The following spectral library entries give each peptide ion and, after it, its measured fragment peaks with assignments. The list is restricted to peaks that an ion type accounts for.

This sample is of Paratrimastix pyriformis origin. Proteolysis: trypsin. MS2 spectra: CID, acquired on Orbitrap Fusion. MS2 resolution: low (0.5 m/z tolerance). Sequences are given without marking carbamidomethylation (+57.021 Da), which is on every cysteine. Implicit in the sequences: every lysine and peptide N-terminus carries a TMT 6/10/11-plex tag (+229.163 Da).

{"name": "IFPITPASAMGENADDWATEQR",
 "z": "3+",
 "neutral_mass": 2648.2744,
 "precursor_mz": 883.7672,
 "mz": [801.51, 533.27, 604.30, 700.41, 815.27, 802.59, 490.30, 1020.39, 432.23, 303.26, 1021.55, 790.37, 1127.78, 1258.81, 534.30, 701.49, 905.39, 925.27, 1259.89, 1205.56, 1091.59, 969.57, 605.41, 1206.63, 1391.66, 1392.57, 906.40, 970.67, 343.22, 772.42, 1056.72, 1128.73, 791.51, 841.33, 491.34, 1444.85, 696.47, 433.25, 780.10, 722.87, 1374.60, 1073.42],
 "int": [100, 81, 68, 55, 44, 40, 39, 34, 32, 27, 25, 24, 21, 20, 20, 19, 17, 17, 17, 16, 16, 16, 15, 13, 12, 12, 11, 11, 11, 11, 10, 10, 10, 9, 9, 9, 8, 8, 8, 8, 8, 7],
 "assignment": ["b5", "y4", "y5", "b4", "b14(2+)", "b5+i", "b2", "y8", "y3", "y2", "y8+i", "y6", "b9", "b10", "y4+i", "b4+i", "y7", "y17(2+)", "b10+i", "y10", "y9", "b7", "y5+i", "y10+i", "y12", "y12+i", "y7+i", "b7+i", "b1", "y6-18", "b8", "b9+i", "y6+i", "y15(2+)", "b2+i", "b12", "y12(2+)", "y3+i", "b13(2+)", "b12(2+)", "y12-17", "y9-18"]}
Assignment confidence: very high

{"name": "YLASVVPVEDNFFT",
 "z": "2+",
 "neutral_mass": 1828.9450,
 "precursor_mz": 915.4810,
 "mz": [862.65, 968.48, 856.01, 763.53, 1067.57, 577.38, 1058.62, 1253.67, 393.19, 1187.76, 1564.02, 1437.74, 844.48, 1059.61, 764.62],
 "int": [100, 75, 21, 16, 10, 7, 6, 5, 4, 4, 3, 3, 2, 2, 2],
 "assignment": ["b6", "y8", "b13(2+)", "b5", "y9", "b3", "b8", "y11", "b1", "b9", "b12", "y13", "b6-18", "b8+i", "b5+i"]}
Assignment confidence: very high

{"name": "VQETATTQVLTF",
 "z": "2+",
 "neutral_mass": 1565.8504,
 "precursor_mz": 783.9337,
 "mz": [774.78, 1187.81, 1088.57, 1300.85, 859.44, 960.61, 267.16, 758.44, 687.37, 380.29, 607.30, 759.61, 479.29, 1301.92],
 "int": [100, 31, 21, 16, 15, 14, 12, 12, 10, 10, 6, 4, 4, 3],
 "assignment": ["p-18(2+)", "b9", "b8", "b10", "b6", "b7", "y2", "b5", "b4", "y3", "y5", "b5+i", "y4", "b10+i"]}
Assignment confidence: very high

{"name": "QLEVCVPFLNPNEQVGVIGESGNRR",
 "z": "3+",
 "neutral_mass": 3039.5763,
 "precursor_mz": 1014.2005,
 "mz": [1342.59, 958.53, 1221.47, 1171.98, 859.36, 600.28, 1042.26, 806.64, 358.26, 699.31, 1429.92, 471.24, 1433.58, 1430.87, 871.39, 1315.82, 1594.78, 863.37, 758.27, 1091.71, 1287.80, 970.43, 1595.75, 601.28, 589.23, 700.47, 860.20, 1285.56, 636.20, 1202.55, 1316.73],
 "int": [100, 90, 89, 72, 52, 52, 51, 45, 37, 37, 32, 28, 28, 27, 25, 25, 19, 18, 18, 18, 17, 16, 16, 16, 16, 15, 15, 14, 13, 13, 12],
 "assignment": ["y24(2+)", "b6", "y22(2+)", "y21(2+)", "b5", "b3", "y19(2+)", "y15(2+)", "b1", "b4", "b10", "b2", "b24(2+)", "b10+i", "y8-17", "b9", "y15-17", "y16(2+)", "y14(2+) or y7-17", "y20(2+)", "a9", "y9-17", "y15-17+i", "b3+i", "y5", "b4+i", "b5+i", "y23(2+)", "y12(2+)", "b8", "b9+i"]}
Assignment confidence: very high